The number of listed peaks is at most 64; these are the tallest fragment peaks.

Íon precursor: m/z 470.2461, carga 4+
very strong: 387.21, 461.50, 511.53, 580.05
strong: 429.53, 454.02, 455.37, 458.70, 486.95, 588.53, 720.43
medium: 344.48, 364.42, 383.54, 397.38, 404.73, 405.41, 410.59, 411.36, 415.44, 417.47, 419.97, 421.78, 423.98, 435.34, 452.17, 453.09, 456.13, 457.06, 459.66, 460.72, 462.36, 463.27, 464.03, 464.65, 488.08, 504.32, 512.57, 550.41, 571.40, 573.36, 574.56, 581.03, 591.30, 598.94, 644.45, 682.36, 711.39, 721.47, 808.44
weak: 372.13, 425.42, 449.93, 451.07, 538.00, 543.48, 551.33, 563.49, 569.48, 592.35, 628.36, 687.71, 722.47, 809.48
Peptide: RIFSSEHDIFRESVR
Probability: 99%
Elemental formula: C82H128N26O25
Precursor error: +0.5 ppm
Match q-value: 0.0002
Protein match: Long-chain specific acyl-CoA dehydrogenase, mitochondrial (Acadl, P15650)
Species: Rattus norvegicus
Observed mass: 1876.955 Da
Order taken from the database: R1-S4, F10-R15
Fragment annotation: 387.21 -> y9+++, 429.53 -> b7++, 454.02 -> y7++, 486.95 -> b8++, 504.32 -> b4, 511.53 -> y8++, 543.48 -> b9++, 580.05 -> y9++, 591.30 -> b5, 644.45 -> y10++, 720.43 -> b6, 721.47 -> b6 isotope

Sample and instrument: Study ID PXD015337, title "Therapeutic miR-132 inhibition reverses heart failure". The biological source of the sample is Rattus norvegicus. Conditions of this sample: material: neonatal rat cardiomyocytes, membrane protein fraction. Enzymatic digestion was performed using trypsin. Measurements were performed with Orbitrap Fusion Lumos as the instrument. Fragment m/z values are accurate only to about 0.5.